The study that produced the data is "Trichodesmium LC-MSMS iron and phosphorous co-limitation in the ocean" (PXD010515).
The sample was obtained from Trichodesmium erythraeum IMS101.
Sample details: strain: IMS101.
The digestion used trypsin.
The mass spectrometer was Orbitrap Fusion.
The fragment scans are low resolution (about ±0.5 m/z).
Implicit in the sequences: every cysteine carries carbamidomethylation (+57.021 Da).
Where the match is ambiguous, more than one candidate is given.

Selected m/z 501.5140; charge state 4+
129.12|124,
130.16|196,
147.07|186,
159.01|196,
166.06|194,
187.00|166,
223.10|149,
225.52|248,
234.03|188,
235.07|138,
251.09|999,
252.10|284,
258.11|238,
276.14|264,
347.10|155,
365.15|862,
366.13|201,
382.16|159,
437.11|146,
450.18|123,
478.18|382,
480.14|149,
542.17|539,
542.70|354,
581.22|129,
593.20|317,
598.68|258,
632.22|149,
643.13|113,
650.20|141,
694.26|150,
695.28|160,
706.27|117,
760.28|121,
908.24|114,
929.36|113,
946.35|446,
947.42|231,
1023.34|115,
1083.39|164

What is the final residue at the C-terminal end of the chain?
That is lysine (K).

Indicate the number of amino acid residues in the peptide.
Number of residues: 16.

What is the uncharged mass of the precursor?
M = (m/z − 1.00728) × 4 = 2002.027 Da.

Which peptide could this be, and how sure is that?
{"LHNIDTLIHWQENIEK": "very high"}

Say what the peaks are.
147.07 (y1), 159.01 (imm W), 223.10 (a2), 251.09 (b2), 258.11 (y2-H2O), 276.14 (y2), 347.10 (b3-H2O), 365.15 (b3), 366.13 (b3 isotope), 450.18 (a4), 478.18 (b4), 542.17 (y8^2), 593.20 (b5), 598.68 (y9^2), 632.22 (y5), 694.26 (b6), 706.27 (y11^2), 760.28 (y6), 929.36 (y7-NH3 or b15^2), 946.35 (y7), 947.42 (y7 isotope), 1083.39 (y8)

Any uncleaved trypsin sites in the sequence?
No missed sites.

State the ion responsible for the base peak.
m/z 251.09 is labelled b2, which refers to the first 2 residues (LH), charge 1+.